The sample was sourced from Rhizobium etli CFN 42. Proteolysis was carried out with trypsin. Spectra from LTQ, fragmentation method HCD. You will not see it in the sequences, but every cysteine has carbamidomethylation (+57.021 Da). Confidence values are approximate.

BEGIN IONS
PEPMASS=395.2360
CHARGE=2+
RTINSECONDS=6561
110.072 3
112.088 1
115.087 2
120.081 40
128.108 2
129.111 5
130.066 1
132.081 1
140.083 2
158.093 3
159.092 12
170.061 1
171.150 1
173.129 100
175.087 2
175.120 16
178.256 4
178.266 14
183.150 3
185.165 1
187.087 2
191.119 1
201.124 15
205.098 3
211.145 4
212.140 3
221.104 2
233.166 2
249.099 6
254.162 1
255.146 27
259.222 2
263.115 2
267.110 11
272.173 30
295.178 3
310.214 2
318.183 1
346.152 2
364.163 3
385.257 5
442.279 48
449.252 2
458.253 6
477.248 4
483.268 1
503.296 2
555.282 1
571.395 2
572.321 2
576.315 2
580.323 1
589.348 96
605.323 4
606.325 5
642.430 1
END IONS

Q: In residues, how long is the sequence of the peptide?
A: The peptide is 7 residues long.

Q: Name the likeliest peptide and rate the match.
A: {"SLFGLPR": 0.99}

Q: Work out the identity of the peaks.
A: 112.088 immonium R-NH3; 120.081 immonium F; 158.093 y1-NH3; 173.129 a2; 175.120 y1; 183.150 int(LP-CO); 201.124 b2; 205.098 int(FG); 211.145 int(LP); 254.162 y2-H2O; 255.146 y2-NH3; 272.173 y2; 295.178 y5++; 318.183 int(LFG); 385.257 y3; 442.279 y4; 572.321 y5-NH3; 589.348 y5
Looks chimeric with: EHPLVFWPR, 3+, precursor 394.21. Ions: 267.110 b2; 364.163 b3; 458.253 y3; 477.248 b4; 576.315 b5; 605.323 y4